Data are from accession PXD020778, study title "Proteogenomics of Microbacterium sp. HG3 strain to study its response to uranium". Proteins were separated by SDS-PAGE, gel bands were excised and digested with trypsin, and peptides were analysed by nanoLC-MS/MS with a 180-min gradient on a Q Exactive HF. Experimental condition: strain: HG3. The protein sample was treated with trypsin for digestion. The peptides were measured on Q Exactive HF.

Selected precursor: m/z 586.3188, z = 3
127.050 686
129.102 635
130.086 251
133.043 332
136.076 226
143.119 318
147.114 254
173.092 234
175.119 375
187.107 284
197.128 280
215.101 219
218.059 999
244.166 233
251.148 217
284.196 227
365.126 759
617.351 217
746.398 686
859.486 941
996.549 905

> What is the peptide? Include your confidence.
C(cam)GFLGLLHLEIVTER
Probability correct: 0.99

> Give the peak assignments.
- 133.043: a1
- 175.119: y1
- 218.059: b2
- 251.148: int. LH
- 284.196: int. LGL
- 365.126: b3
- 617.351: y5
- 746.398: y6
- 859.486: y7
- 996.549: y8

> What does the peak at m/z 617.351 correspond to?
The peak at m/z 617.351 belongs to y5, i.e. the last 5 residues (IVTER), charge 1+.

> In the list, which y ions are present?
y1, y5, y6, y7 and y8.

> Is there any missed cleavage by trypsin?
It has none.